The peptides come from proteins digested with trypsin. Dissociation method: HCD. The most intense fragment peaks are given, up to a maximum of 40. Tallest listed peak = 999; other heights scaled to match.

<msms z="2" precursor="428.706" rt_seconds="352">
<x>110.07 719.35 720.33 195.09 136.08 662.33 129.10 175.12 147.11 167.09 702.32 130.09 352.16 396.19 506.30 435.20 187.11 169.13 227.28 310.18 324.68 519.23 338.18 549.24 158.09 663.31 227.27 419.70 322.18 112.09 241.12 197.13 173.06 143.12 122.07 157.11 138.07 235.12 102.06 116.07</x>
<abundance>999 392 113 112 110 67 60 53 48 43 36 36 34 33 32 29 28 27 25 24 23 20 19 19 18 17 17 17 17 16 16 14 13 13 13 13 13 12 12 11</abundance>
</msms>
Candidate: HGLD(-h2o)NYR [strong]
PTMs: dehydration on D4; Theoretical neutral mass: 855.3987 Da; Matched intensity: 75%; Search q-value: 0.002; Measured neutral mass: 855.397 Da
Peak identities: immonium H at 110.07, immonium R-17 at 112.09, immonium Y at 136.08, y1-18 at 157.11, y1-17 at 158.09, a2 at 167.09, y1 at 175.12, b2 at 195.09, y2 at 338.18, prec-18^2 at 419.70, y3-17 at 435.20, b5 at 519.23, y4 at 549.24, y5 at 662.33, y6-17 at 702.32, y6 at 719.35